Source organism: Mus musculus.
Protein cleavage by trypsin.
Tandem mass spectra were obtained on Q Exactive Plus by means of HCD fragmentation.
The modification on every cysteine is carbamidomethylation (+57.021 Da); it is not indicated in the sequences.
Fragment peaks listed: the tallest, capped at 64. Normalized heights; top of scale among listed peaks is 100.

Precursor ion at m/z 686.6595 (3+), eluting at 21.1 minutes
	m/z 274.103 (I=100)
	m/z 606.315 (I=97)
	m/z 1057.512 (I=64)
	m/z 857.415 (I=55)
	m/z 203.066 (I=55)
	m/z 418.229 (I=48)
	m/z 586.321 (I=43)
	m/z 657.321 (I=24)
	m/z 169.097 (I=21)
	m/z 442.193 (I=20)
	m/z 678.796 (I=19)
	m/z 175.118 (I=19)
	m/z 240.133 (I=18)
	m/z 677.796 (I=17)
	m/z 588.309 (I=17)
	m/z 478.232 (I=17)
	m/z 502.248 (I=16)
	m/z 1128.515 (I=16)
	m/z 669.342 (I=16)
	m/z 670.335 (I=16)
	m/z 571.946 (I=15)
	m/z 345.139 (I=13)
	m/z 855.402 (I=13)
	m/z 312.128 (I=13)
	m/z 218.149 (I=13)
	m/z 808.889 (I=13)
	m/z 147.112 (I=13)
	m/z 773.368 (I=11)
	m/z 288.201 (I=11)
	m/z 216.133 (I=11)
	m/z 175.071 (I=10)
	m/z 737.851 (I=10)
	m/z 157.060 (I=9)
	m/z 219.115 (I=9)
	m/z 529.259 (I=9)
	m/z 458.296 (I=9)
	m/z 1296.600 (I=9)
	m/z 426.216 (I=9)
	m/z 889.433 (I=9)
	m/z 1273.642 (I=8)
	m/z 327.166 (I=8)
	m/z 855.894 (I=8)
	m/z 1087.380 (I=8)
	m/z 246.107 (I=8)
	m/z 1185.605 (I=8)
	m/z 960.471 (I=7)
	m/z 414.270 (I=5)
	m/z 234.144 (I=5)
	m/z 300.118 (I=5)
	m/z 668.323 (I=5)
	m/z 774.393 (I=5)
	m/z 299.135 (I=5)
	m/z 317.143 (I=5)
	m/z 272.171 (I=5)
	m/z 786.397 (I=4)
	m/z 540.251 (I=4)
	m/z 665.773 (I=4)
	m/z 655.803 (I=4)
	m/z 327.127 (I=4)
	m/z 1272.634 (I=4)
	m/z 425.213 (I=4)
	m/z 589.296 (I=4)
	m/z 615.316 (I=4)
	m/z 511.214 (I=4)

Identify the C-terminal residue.
K, that is, lysine.

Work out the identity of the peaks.
274.103: b3, 1057.512: y11, 857.415: y18++, 203.066: b2, 418.229: y4, 586.321: y6, 169.097: internal AP, 442.193: b5, 240.133: internal AAP, 345.139: b4, 808.889: y17++, 147.112: y1, 773.368: y16++, 216.133: y2-H2O, 175.071: a2, 737.851: y15++, 529.259: y11++, 327.166: internal PAAS, 246.107: a3, 1185.605: y12, 234.144: y2, 317.143: a4, 786.397: y8, 327.127: b4-H2O, 1272.634: y13

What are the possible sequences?
SDAAPAASDSKPSSAEPAPSSK
P(correct): 0.99
Not ruled out: nothing close

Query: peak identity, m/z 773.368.
m/z 773.368 is labelled y16++, which refers to the last 16 residues (ASDSKPSSAEPAPSSK), charge 2+.

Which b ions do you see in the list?
b2, b3, b4 and b5.

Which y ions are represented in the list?
y1, y2, y4, y6, y8, y11, y12, y13, y15, y16, y17 and y18.

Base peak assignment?
The m/z 274.103 peak is b3, meaning the first 3 residues (SDA), charge 1+.